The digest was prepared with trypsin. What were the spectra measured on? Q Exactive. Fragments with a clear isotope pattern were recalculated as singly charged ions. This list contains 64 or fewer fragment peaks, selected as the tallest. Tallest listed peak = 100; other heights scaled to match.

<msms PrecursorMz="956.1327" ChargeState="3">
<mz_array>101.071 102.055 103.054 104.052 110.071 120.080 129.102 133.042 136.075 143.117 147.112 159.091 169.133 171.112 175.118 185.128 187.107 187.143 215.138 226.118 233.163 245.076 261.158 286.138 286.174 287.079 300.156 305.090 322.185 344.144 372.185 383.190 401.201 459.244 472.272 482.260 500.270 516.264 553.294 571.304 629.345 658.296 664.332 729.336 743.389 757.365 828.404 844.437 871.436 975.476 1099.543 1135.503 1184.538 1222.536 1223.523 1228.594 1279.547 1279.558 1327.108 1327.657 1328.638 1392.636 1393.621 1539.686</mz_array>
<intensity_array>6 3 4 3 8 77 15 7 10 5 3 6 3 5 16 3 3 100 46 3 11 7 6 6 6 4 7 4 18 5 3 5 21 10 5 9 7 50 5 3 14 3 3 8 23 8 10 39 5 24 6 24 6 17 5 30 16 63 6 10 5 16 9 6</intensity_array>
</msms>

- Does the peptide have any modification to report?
  Yes, modified as follows: carbamidomethylation on C18.

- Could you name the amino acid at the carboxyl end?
  Arginine, R.

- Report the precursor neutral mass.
  Evaluating 3 × (m/z − 1.00728) gives 2865.376 Da.

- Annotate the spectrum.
  y(1) (175.118), y(2) (322.185), y(3) (459.244), y(4) (516.264), y(5) (629.345), y(6) (743.389), y(7) (844.437), y(8) (975.476), y(9) (1135.503), y(10) (1222.536), y(11) (1279.558), y(12) (1392.636), b(2) (215.138), b(3) (286.174), b(4) (401.201), b(5) (500.270), b(6) (571.304), b(9) (871.436), b(11) (1099.543), b(12) (1228.594), b(13) (1327.657), b(13)(2+) (664.332), b(4)-H2O (383.190), b(5)-H2O (482.260), b(6)-H2O (553.294), a(2) (187.143), a(5) (472.272), int(VA-CO) (143.117), int(VA) (171.112), int(LA) (185.128), int(FI-CO) (233.163), int(DE) (245.076), int(FI) (261.158), int(ADV) (286.138), int(GSC[Carbamidomethyl]-H2O) (287.079), int(LAD) (300.156), int(GSC[Carbamidomethyl]) (305.090), int(DEV) (344.144), int(AGDK) (372.185), imm E (102.055), imm M (104.052), imm H (110.071), imm F (120.080), imm C(cam) (133.042)

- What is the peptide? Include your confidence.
  #1 TLADVAGDKIDEVFIGSC[Carbamidomethyl]MTNIGHFR, 0.99

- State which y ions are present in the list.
  y1, y2, y3, y4, y5, y6, y7, y8, y9, y10, y11 and y12.